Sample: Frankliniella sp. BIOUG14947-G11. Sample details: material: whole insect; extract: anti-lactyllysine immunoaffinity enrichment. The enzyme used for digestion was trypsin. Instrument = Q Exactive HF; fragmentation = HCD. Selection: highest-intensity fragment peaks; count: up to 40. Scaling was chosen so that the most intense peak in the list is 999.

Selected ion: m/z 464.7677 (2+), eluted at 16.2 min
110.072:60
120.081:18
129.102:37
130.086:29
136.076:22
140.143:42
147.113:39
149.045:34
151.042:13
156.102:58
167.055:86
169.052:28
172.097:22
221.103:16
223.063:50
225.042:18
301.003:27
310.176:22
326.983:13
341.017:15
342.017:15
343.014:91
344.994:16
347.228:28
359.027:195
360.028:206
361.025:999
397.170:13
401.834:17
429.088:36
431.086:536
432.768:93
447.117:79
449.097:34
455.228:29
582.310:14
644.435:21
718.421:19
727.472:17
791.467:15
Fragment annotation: 147.113 y1 +K, 347.228 y2 +K[Lactyl], 644.435 y5 +LAL, 791.467 y6 +M[Oxidation], 582.310 b5, 129.102 y1-H2O, 130.086 y1-NH3, 727.472 y6-CH4SO, 221.103 b2-CH4SO, 718.421 b6-CH4SO, 432.768 precursor-CH4SO++, 110.072 Imm-H
Assignment: HM[Oxidation]LALK[Lactyl]K
Reliability: 0.40
Observed mass: 927.521 Da